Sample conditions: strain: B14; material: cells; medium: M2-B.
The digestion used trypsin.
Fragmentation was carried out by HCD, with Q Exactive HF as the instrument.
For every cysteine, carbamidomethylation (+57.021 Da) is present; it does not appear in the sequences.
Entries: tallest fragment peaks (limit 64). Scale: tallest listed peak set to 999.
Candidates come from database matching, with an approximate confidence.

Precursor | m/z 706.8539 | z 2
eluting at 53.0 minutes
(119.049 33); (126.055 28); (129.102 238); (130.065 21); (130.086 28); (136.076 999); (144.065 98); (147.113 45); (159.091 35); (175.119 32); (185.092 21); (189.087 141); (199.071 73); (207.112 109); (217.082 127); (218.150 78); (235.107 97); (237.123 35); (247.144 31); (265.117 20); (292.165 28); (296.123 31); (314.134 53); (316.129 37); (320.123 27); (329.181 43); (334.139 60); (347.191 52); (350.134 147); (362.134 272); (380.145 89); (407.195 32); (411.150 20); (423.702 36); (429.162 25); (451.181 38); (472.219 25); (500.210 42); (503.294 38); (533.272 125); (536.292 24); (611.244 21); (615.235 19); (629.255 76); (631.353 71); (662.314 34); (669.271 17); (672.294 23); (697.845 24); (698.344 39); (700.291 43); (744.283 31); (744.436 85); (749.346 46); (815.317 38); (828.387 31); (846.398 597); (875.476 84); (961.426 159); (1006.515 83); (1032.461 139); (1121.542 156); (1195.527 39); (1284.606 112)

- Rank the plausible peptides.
  KYDMMIQTINR
Probability: 0.99

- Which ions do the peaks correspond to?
  y1 175.119
y4 503.294
y5 631.353
y6 744.436
y7 875.476
y8 1006.515
y9 1121.542
y10 1284.606
b2 292.165
b3 407.195
b5 669.271
p-H2O^2 697.845
p-NH3^2 698.344
int(TIN) 329.181
immonium Y 136.076
Probably mixed in: DTYADPSEWEAK (2+), giving y1 147.113, b2 217.082, y2 218.150, y3 347.191, b3 380.145, b4 451.181, y4 533.272, y5 662.314, y6 749.346, y7 846.398, y8 961.426, y9 1032.461, y10 1195.527